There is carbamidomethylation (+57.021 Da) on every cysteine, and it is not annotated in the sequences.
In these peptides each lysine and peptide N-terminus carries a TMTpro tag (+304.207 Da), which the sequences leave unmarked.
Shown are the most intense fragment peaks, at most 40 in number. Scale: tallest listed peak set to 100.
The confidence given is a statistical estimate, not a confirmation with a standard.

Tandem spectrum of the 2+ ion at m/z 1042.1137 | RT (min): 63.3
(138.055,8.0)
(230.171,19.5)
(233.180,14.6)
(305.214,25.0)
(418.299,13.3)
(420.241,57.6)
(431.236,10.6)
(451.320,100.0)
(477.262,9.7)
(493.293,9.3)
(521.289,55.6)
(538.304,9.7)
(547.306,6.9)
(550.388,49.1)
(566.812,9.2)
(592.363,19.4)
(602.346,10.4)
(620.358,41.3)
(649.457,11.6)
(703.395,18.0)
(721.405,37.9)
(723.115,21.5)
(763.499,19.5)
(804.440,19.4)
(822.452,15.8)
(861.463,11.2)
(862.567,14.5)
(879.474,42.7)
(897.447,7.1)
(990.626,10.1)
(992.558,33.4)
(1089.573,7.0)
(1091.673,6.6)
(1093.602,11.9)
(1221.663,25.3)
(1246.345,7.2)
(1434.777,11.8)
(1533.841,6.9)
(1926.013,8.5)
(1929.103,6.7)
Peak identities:
451.320: y1
550.388: y2
649.457: y3
763.499: y4
862.567: y5
990.626: y7
1091.673: y8
420.241: b1
521.289: b2
620.358: b3
721.405: b4
822.452: b5
879.474: b6
992.558: b7
1093.602: b8
1221.663: b10
1434.777: b12
1533.841: b13
602.346: b3-H2O
703.395: b4-H2O
804.440: b5-H2O
861.463: b6-H2O
493.293: a2
592.363: a3
305.214: cleaved tag
Candidate sequences:
  DTVTTGLTGAVNVVK (confidence 99%)
Cleavages seen: 13 of 14
Protein match: Perilipin 4 (Plin4, M0R7S5)
Order not fixed by the main ion series: G9-A10

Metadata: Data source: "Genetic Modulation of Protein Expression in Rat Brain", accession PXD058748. The sample under study is from Rattus norvegicus. Conditions of this sample: material: whole brain. The sample was digested using trypsin. Note that the data were acquired on Orbitrap Fusion with HCD fragmentation.